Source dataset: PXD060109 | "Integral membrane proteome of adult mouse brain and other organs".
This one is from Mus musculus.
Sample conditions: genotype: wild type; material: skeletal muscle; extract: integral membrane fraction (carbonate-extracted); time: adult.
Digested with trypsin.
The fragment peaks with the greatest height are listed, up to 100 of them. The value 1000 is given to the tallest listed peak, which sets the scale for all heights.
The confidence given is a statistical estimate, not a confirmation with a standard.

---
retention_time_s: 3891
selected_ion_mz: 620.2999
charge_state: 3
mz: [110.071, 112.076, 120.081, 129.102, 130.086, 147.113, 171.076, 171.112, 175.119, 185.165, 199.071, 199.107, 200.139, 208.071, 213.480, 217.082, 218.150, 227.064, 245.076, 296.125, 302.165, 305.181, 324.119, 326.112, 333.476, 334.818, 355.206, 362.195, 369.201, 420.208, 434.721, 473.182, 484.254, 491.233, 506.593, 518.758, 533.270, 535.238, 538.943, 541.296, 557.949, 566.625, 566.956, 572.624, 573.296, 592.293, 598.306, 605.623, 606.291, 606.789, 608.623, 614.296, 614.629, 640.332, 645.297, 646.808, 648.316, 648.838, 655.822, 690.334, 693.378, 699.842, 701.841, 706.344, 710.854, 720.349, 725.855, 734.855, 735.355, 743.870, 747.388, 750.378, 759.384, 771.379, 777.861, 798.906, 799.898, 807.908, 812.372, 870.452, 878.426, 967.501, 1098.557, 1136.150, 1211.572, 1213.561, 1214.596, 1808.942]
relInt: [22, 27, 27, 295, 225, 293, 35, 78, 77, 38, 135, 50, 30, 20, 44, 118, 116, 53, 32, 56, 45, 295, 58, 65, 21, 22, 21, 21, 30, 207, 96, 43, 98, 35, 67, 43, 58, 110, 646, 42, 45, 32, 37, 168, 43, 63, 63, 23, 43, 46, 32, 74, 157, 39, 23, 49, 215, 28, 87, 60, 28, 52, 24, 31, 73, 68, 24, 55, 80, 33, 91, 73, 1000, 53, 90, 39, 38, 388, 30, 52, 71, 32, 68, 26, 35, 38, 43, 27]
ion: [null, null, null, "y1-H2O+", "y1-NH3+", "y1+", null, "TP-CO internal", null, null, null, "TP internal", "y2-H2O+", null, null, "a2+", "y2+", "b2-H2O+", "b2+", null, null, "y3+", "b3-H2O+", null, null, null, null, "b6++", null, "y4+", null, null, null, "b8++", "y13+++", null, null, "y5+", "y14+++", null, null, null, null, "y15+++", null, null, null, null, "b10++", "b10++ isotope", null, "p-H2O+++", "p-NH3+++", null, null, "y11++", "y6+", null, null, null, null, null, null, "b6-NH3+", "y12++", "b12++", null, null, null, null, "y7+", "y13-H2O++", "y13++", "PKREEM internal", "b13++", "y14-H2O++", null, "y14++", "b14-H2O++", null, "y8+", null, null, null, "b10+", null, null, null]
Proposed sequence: (fo)-DTPPKREEMVLDDSAK
ID confidence: 75%
Could also be: DT(fo)PPKREEMVLDDSAK (prob. 10%)
Too few site-determining ions to place the modification firmly.
Protein: Sarcoplasmic/endoplasmic reticulum calcium ATPase 1 (Atp2a1, Q8R429)
Protein positions: 568-583
Protein's organism: Mus musculus